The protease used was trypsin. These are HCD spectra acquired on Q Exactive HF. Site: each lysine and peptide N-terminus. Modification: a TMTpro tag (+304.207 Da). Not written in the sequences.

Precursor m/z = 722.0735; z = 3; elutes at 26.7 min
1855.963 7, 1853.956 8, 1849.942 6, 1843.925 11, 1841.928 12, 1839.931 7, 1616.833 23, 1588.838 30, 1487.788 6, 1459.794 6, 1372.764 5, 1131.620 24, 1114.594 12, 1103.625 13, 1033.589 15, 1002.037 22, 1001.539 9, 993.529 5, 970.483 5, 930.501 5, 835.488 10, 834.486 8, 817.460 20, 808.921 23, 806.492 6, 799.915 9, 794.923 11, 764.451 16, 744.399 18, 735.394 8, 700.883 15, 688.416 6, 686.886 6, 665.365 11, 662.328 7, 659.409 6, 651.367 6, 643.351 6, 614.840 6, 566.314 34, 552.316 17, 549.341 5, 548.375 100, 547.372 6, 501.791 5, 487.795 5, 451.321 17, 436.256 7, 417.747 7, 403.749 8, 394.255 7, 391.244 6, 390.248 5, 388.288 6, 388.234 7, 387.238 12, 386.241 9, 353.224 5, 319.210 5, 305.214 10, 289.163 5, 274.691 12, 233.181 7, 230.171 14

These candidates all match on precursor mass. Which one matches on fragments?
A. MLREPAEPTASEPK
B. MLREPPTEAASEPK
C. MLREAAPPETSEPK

Option A: MLREPAEPTASEPK. Tally of matched b and y ions: 21 for A, 16 for B and 14 for C.

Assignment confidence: 0.99
Fragment assignments: 274.691 y2(2+) | 305.214 intact tag | 353.224 b3(2+) | 417.747 b4(2+) | 436.256 b1 | 451.321 y1 | 501.791 b6(2+) | 548.375 y2 | 549.341 b2 | 566.314 b7(2+) | 614.840 b8(2+) | 659.409 y3-H2O | 665.365 b9(2+) | 688.416 b3-NH3 | 700.883 b10(2+) | 735.394 b11-H2O(2+) | 744.399 b11(2+) | 764.451 y4 | 799.915 b12-H2O(2+) | 806.492 a4 | 808.921 b12(2+) | 817.460 b4-NH3 | 834.486 b4 | 835.488 y5 | 1033.589 y7 | 1103.625 a7 | 1114.594 b7-NH3 | 1131.620 b7 | 1459.794 a11 | 1487.788 b11 | 1588.838 a12 | 1616.833 b12